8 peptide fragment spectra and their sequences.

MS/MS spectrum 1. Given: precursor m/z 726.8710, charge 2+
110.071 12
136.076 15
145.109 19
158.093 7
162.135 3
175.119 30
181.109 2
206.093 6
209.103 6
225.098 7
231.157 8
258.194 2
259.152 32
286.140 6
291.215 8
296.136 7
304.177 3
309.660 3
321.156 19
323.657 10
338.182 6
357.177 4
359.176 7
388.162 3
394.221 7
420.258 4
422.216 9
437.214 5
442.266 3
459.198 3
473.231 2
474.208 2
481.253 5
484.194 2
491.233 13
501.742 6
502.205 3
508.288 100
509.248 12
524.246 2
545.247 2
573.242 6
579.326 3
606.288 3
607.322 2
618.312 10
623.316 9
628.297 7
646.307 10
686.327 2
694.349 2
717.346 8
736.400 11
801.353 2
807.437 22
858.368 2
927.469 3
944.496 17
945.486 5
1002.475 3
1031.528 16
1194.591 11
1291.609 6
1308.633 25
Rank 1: (itraq4)-NYSHALDGLYR
Probability correct: 99%
Formula: C62[13C]3H97N18[15N]O19; Intensity explained: 81%; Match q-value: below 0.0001; Protein's organism: Mus musculus; Observed mass: 1451.727 Da; Order taken from the database: none
Ions assigned: 110.071: immonium H, 136.076: immonium Y, 145.109: intact tag, 158.093: y1-NH3+, 175.119: y1+, 181.109: internal HA-CO, 209.103: internal HA, 225.098: internal SH, 231.157: a1+, 259.152: b1+, 286.140: internal LDG, 296.136: internal SHA, 321.156: y2-NH3+, 338.182: y2+, 357.177: internal ALDG, 359.176: b5++, 388.162: internal YSH, 394.221: a2+, 422.216: b2+, 437.214: internal HALD, 459.198: internal YSHA, 473.231: b7++, 481.253: a3+, 491.233: b3-H2O+, 501.742: b8++, 508.288: y4+, 509.248: b3+, 606.288: y5-NH3+, 618.312: a4+, 623.316: y5+, 628.297: b4-H2O+, 646.307: b4+, 717.346: b5+, 736.400: y6+, 807.437: y7+, 927.469: y8-NH3+, 944.496: y8+, 1002.475: b8+, 1031.528: y9+, 1194.591: y10+

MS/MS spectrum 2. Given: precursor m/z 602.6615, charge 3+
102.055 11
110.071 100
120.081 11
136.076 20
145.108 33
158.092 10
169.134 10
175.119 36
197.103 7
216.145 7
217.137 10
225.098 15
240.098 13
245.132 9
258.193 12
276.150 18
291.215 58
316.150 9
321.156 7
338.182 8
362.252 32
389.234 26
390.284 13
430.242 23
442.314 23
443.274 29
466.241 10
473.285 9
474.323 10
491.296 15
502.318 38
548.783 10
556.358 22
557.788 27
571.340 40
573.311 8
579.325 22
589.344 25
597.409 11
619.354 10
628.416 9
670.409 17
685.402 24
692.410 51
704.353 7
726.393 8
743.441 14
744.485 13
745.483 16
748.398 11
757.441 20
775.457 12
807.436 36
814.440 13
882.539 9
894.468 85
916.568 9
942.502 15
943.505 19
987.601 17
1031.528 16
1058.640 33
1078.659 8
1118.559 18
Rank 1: (itraq4)-MLLSVSHSDLLQYR
Probability correct: 99%
Formula: C77[13C]3H132N21[15N]O23S; Intensity explained: 57%; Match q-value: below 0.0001; Protein's organism: Mus musculus; Observed mass: 1804.963 Da; Order taken from the database: none
Ions assigned: 110.071: immonium H, 136.076: immonium Y, 145.108: intact tag, 158.092: y1-NH3+, 175.119: y1+, 197.103: internal SH-CO, 225.098: internal SH, 276.150: b1+, 316.150: internal SDL, 321.156: y2-NH3+, 338.182: y2+, 389.234: b2+, 466.241: y3+, 474.323: a3+, 502.318: b3+, 548.783: b9-H2O++, 557.788: b9++, 571.340: b4-H2O+, 579.325: y4+, 589.344: b4+, 670.409: b5-H2O+, 692.410: y5+, 726.393: b12-NH3++, 757.441: b6-H2O+, 775.457: b6+, 807.436: y6+, 894.468: y7+, 1031.528: y8+, 1118.559: y9+

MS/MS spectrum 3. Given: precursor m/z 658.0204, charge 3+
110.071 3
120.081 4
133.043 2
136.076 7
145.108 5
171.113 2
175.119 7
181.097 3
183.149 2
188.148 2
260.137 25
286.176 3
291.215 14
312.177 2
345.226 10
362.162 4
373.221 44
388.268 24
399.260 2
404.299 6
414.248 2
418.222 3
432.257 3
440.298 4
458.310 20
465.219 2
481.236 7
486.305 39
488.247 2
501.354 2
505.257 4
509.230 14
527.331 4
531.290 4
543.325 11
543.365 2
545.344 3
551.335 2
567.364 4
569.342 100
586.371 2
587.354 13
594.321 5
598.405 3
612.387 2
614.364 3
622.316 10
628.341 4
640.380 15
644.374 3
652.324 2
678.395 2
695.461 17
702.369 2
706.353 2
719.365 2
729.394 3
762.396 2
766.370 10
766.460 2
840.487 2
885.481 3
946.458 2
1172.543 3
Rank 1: (itraq4)-VNM(ox)FNPTLEAQYIK(itraq4)
Probability correct: 90%
Formula: C84[13C]6H142N20[15N]2O25S; Intensity explained: 13%; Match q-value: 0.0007; Protein's organism: Mus musculus; Observed mass: 1971.039 Da; Order taken from the database: V1-M3, P6-E9, A10-Q11
Ions assigned: 120.081: immonium F, 136.076: immonium Y, 145.108: intact tag, 291.215: y1+, 404.299: y2+, 505.257: b3+, 567.364: y3+, 652.324: b4+, 678.395: y4-NH3+, 702.369: b5-CH4SO+, 766.370: b5+, 766.460: y5+, 946.458: b7-H2O+

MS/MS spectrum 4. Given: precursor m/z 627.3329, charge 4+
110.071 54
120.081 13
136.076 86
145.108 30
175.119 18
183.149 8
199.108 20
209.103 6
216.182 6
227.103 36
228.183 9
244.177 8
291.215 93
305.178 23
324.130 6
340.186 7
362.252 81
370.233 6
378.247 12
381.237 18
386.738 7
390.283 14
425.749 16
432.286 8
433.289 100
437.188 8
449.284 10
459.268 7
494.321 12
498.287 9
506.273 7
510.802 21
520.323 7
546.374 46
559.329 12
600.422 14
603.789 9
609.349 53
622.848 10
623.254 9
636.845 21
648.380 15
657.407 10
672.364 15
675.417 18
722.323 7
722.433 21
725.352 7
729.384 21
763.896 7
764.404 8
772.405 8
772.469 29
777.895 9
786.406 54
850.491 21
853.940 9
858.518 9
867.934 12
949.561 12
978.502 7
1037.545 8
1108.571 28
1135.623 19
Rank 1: (itraq4)-VHLDIQVGEHANNYPEIAAK(itraq4)
Probability correct: 90%
Formula: C106[13C]6H176N30[15N]2O33; Intensity explained: 78%; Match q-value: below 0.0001; Protein's organism: Mus musculus; Observed mass: 2505.302 Da; Order taken from the database: G8-E9
Ions assigned: 110.071: immonium H, 136.076: immonium Y, 145.108: intact tag, 199.108: internal PE-CO, 209.103: internal HA, 216.182: a1+, 227.103: internal PE, 244.177: b1+, 291.215: y1+, 305.178: b4++, 324.130: internal GEH, 340.186: internal PEI, 362.252: y2+, 381.237: b2+, 386.738: y6++, 425.749: b6++, 433.289: y3+, 437.188: internal HANN, 459.268: y7-H2O++, 494.321: b3+, 546.374: y4+, 609.349: b4+, 636.845: b10++, 657.407: y5-H2O+, 672.364: b11++, 675.417: y5+, 722.433: b5+, 729.384: b12++, 772.469: y6+, 777.895: b13-NH3++, 786.406: b13++, 850.491: b6+, 867.934: b14++, 949.561: b7+, 1108.571: b19++, 1135.623: b9+

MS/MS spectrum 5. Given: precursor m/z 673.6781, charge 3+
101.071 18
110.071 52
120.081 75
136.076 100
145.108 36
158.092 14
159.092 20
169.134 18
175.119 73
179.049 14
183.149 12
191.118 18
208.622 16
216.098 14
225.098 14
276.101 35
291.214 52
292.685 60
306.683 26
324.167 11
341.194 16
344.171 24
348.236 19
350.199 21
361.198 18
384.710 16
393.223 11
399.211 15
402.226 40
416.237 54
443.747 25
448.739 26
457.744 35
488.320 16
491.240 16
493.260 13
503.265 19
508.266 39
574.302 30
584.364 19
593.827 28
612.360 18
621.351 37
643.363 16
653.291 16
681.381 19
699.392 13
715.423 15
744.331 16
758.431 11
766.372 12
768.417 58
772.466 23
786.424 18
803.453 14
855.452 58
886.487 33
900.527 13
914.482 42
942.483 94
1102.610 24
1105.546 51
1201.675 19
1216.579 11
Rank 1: (itraq4)-RDPVSSQYSSFLFWR
Probability correct: 99%
Formula: C91[13C]3H135N24[15N]O25; Intensity explained: 64%; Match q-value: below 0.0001; Protein's organism: Mus musculus; Observed mass: 2018.012 Da; Order taken from the database: R1-D2, P3-V4
Ions assigned: 101.071: immonium Q, 120.081: immonium F, 136.076: immonium Y, 145.108: intact tag, 158.092: y1-NH3+, 159.092: immonium W, 175.119: y1+, 208.622: b2++, 216.098: internal SQ, 306.683: b4++, 341.194: b5-H2O++, 344.171: y2-NH3+, 350.199: b5++, 361.198: y2+, 384.710: y5++, 399.211: b2-NH3+, 416.237: b2+, 448.739: b7-H2O++, 457.744: b7++, 491.240: y3-NH3+, 508.266: y3+, 584.364: a4+, 612.360: b4+, 621.351: y4+, 681.381: b5-H2O+, 699.392: b5+, 758.431: a6+, 768.417: y5+, 786.424: b6+, 855.452: y6+, 886.487: a7+, 914.482: b7+, 942.483: y7+, 1105.546: y8+, 1216.579: y9-NH3+

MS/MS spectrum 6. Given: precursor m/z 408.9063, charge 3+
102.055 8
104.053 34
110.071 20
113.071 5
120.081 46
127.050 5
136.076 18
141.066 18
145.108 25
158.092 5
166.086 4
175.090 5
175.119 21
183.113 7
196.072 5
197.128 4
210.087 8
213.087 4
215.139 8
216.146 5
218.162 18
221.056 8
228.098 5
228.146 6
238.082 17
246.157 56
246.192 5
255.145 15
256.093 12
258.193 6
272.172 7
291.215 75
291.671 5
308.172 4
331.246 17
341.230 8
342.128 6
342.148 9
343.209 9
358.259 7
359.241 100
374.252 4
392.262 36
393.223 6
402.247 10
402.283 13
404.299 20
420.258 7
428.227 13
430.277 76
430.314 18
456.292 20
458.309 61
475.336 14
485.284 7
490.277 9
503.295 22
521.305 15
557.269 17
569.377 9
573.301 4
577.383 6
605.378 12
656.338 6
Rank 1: (itraq4)-APDEVLLAPR
Probability correct: 90%
Formula: C52[13C]3H93N14[15N]O16; Intensity explained: 15%; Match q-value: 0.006; Protein's organism: Mus musculus; Observed mass: 1223.697 Da; Order taken from the database: P2-D3
Ions assigned: 102.055: immonium E, 145.108: intact tag, 158.092: y1-NH3+, 175.119: y1+, 216.146: b1+, 255.145: y2-NH3+, 272.172: y2+, 343.209: y3+, 428.227: b3+, 456.292: y4+, 557.269: b4+, 569.377: y5+, 656.338: b5+

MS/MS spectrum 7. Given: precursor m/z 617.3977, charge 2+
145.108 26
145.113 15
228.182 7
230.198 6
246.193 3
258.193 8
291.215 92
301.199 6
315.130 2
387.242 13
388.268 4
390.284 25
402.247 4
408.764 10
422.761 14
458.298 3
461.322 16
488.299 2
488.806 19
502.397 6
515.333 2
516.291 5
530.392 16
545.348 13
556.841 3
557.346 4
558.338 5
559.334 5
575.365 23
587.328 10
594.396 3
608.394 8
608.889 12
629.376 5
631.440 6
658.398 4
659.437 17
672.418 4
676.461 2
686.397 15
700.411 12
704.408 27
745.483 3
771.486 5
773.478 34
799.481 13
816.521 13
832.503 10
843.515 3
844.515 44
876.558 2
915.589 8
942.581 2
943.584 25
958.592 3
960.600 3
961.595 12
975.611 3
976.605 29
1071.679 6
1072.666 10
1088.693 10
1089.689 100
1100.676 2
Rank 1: (itraq4)-IK(itraq4)ENAVK(itraq4)
Probability correct: 99%
Formula: C47[13C]9H100N13[15N]3O14; Intensity explained: 65%; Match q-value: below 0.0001; Protein's organism: Mus musculus; Observed mass: 1232.781 Da; Order taken from the database: none
Ions assigned: 145.108: intact tag, 230.198: a1+, 258.193: b1+, 291.215: y1+, 315.130: internal ENA, 387.242: b4++, 390.284: y2+, 402.247: internal K(itraq4)E, 422.761: b5++, 461.322: y3+, 488.806: y6++, 502.397: a2+, 516.291: internal K(itraq4)EN, 530.392: b2+, 558.338: y4-NH3+, 575.365: y4+, 587.328: internal K(itraq4)ENA, 608.394: precursor-H2O++, 608.889: precursor-NH3++, 631.440: a3+, 659.437: b3+, 686.397: y5-H2O+, 704.408: y5+, 745.483: a4+, 773.478: b4+, 816.521: a5+, 844.515: b5+, 915.589: a6+, 943.584: b6+, 958.592: y6-H2O+, 976.605: y6+

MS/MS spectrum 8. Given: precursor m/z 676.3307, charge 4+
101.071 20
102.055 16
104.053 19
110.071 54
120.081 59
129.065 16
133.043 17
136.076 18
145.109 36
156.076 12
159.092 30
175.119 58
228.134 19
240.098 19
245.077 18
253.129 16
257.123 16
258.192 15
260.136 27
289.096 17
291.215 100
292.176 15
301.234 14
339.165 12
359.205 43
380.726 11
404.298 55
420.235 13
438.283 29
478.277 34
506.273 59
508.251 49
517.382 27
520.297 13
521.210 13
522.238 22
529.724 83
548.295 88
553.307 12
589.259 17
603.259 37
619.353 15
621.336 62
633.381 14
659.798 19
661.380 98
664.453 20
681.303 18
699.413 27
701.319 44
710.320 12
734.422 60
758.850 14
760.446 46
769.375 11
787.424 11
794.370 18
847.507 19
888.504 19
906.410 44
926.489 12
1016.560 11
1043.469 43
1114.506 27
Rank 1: (itraq4)-GFHDNNNDFLTMAEC(cam)QFIIK(itraq4)
Probability correct: 90%
Formula: C114[13C]6H180N30[15N]2O35S2; Intensity explained: 33%; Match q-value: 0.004; Protein's organism: Mus musculus; Observed mass: 2701.294 Da; Order taken from the database: G1-D8, M12-Q16
Ions assigned: 101.071: immonium Q, 102.055: immonium E, 104.053: immonium M, 110.071: immonium H, 120.081: immonium F, 133.043: immonium C(cam), 145.109: intact tag, 291.215: y1+, 404.298: y2+, 517.382: y3+, 521.210: b8-NH3++, 529.724: b8++, 603.259: b9++, 659.798: b10++, 664.453: y4+, 701.319: b11-H2O++, 710.320: b11++

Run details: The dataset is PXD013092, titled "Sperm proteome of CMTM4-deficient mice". Origin (species): Mus musculus. Recorded for this sample: material: sperm; itraq mix: Cmtm4 knockout and wild type. Protein digestion was performed with trypsin. Instrument: Q Exactive.